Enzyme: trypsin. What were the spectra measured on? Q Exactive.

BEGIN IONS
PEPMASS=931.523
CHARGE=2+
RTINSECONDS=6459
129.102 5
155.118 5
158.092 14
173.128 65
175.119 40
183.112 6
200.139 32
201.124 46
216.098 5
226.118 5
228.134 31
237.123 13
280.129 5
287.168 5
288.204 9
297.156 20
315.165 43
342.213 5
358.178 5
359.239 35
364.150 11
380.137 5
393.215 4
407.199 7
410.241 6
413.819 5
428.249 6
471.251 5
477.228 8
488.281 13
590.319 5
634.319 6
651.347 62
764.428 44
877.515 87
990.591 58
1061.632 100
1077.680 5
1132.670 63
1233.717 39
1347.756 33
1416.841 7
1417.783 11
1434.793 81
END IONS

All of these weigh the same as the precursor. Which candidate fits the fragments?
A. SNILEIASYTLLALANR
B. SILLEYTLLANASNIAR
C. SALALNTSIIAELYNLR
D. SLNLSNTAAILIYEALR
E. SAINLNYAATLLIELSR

D.

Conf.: 0.99
Peak identities: 1061.632 y9, 877.515 y7, 1434.793 y13, 173.128 a2, 1132.670 y10, 651.347 y5, 990.591 y8, 201.124 b2, 764.428 y6, 315.165 b3, 175.119 y1, 1233.717 y11, 359.239 y3, 1347.756 y12, 200.139 int LN-CO, 228.134 int LN, 297.156 b3-H2O, 158.092 y1-NH3, 488.281 y4, 364.150 int YEA, 288.204 y2, 410.241 b4-H2O, 428.249 b4, 183.112 b2-H2O, 634.319 y5-NH3, 471.251 y4-NH3, 216.098 int NT, 342.213 y3-NH3, 287.168 a3